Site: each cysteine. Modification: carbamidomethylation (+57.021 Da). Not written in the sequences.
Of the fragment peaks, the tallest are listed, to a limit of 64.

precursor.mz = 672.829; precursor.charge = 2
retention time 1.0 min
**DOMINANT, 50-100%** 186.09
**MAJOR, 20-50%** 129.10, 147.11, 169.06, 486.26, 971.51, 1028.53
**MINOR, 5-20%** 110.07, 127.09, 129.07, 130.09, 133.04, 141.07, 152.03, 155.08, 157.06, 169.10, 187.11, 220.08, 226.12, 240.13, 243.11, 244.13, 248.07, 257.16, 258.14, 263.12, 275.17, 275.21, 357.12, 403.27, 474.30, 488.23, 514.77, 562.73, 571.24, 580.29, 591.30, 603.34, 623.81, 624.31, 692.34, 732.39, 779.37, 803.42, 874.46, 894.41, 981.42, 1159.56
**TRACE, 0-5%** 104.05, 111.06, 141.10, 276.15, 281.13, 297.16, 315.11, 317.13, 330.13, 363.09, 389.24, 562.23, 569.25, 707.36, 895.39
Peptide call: GQMGPAAEEAKQK (confident, 99%)
Modifications: none
Formula: C55H93N17O20S
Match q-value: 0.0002
Observed mass: 1343.643 Da
Order taken from the database: G1-Q2
Peaks accounted for:
| m/z | ion |
|---|---|
| 147.11 | y(1) |
| 275.17 | y(2) |
| 403.27 | y(3) |
| 474.30 | y(4) |
| 603.34 | y(5) |
| 732.39 | y(6) |
| 803.42 | y(7) |
| 874.46 | y(8) |
| 971.51 | y(9) |
| 486.26 | y(9)++ |
| 1028.53 | y(10) |
| 514.77 | y(10)++ |
| 1159.56 | y(11) |
| 580.29 | y(11)++ |
| 186.09 | b(2) |
| 317.13 | b(3) |
| 129.10 | y(1)-H2O |
| 130.09 | y(1)-NH3 |
| 257.16 | y(2)-H2O |
| 258.14 | y(2)-NH3 |
| 169.06 | b(2)-NH3 |
| 357.12 | b(4)-NH3 |
| 127.09 | int. GP-CO |
| 141.10 | int. PA-CO |
| 155.08 | int. GP |
| 169.10 | int. PA |
| 226.12 | int. GPA |
| 240.13 | int. PAA |
| 297.16 | int. GPAA |
| 330.13 | int. AEE |
| 569.25 | int. PAAEEA |
| 104.05 | immonium M |

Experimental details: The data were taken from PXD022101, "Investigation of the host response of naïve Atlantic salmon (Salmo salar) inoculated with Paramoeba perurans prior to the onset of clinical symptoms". In terms of species, the sample is from Salmo salar. Experimental condition: material: blood serum. The proteins were cleaved with trypsin. Instrument: Q Exactive, HCD.